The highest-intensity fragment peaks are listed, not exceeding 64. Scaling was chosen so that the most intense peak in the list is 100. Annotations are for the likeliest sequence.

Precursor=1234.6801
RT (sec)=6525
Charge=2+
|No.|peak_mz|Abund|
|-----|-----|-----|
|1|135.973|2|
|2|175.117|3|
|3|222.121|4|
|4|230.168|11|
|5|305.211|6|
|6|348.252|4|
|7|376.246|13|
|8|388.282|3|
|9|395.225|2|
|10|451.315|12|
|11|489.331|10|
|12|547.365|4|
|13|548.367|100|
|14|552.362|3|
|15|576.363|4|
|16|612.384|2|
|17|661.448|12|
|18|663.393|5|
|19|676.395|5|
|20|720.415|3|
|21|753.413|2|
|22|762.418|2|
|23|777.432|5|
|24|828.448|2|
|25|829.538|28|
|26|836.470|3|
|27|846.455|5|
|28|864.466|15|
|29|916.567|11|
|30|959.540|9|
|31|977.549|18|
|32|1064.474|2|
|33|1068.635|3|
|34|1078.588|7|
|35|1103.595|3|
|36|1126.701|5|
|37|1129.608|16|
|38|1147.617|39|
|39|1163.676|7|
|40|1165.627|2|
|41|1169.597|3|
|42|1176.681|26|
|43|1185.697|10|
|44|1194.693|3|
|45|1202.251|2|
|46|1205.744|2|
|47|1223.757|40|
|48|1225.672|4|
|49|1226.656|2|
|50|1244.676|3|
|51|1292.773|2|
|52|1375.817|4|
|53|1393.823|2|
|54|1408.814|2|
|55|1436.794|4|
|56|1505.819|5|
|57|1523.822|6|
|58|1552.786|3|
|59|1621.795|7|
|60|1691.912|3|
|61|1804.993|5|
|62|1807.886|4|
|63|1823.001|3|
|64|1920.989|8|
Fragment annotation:
mz,ion
451.315,y1
548.367,y2
661.448,y3
829.538,y5
916.567,y6
1126.701,y8
1223.757,y9
612.384,y9 2+
1691.912,y13
846.455,y13 2+
376.246,b1
489.331,b2
576.363,b3
663.393,b4
720.415,b5
777.432,b6
864.466,b7
977.549,b8
1078.588,b9
1552.786,b13
1807.886,b16
1920.989,b17
1205.744,y9-H2O
1292.773,y10-H3PO4
1393.823,y11-H3PO4
959.540,b8-H2O
1147.617,b10-H3PO4
1244.676,b11-H3PO4
1621.795,b14-H2O
1823.001,b17-H3PO4
348.252,a1
836.470,a7
1185.697,precursor-H3PO4 2+
1225.672,precursor-H2O 2+
395.225,internal-PPLS
305.211,intact tag
Top candidate: [TMTpro]-ALSSGGSITS[Phospho]PPLSPALPK[TMTpro] 99%
Calculated mass: 2467.3584 Da; Mass error: -5.2 ppm; Explained intensity: 75%; Backbone bonds with an ion: 16 of 18; Observed mass: 2467.346 Da

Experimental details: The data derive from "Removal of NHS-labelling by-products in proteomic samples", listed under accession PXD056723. Species in the dataset: Homo sapiens and Bos taurus. Experimental condition: strain: Expi293; material: cell line tryptic peptides; treatment: pooled quench conditions; extract: phosphopeptide enriched (Zr IMAC); pooled channels: Tris, hydroxylamine, methylamine quench. The enzyme used for digestion was trypsin. The fragmentation method was HCD, and the measurements were made on Orbitrap Ascend.